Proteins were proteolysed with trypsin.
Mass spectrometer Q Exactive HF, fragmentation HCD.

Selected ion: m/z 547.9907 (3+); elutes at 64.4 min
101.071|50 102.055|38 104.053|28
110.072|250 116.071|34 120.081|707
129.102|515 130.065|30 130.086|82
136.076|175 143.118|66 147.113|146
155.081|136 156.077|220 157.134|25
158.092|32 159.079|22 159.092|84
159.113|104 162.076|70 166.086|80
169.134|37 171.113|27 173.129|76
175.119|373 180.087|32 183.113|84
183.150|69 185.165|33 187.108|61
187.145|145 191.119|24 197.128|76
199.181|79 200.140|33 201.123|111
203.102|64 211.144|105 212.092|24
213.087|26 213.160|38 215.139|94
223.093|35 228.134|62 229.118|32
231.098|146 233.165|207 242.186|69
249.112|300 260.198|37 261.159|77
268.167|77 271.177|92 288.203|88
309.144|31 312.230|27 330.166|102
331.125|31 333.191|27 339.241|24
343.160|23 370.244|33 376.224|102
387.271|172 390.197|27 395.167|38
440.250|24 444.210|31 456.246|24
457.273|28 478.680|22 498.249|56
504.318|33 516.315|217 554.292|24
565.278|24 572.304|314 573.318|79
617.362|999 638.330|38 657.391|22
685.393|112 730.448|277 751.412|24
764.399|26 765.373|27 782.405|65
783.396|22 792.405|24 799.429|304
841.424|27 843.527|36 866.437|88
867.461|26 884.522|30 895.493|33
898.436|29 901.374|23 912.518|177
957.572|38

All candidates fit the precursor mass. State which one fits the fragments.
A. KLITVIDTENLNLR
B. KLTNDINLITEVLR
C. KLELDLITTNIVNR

(B)
How many b and y ions match? 3 for A, 14 for B and 2 for C.

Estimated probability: 0.99
Fragment ions:
* 175.119 = y1
* 288.203 = y2
* 387.271 = y3
* 516.315 = y4
* 617.362 = y5
* 730.448 = y6
* 843.527 = y7
* 957.572 = y8
* 242.186 = b2
* 457.273 = b4
* 572.304 = b5
* 685.393 = b6
* 799.429 = b7
* 912.518 = b8
* 158.092 = y1-NH3
* 271.177 = y2-NH3
* 370.244 = y3-NH3
* 440.250 = b4-NH3
* 554.292 = b5-H2O
* 782.405 = b7-NH3
* 895.493 = b8-NH3
* 657.391 = a6
* 884.522 = a8
* 330.166 = int TEV
* 331.125 = int TND
* 343.160 = int NDI
* 444.210 = int LTND
* 456.246 = int DINL
* 102.055 = E immonium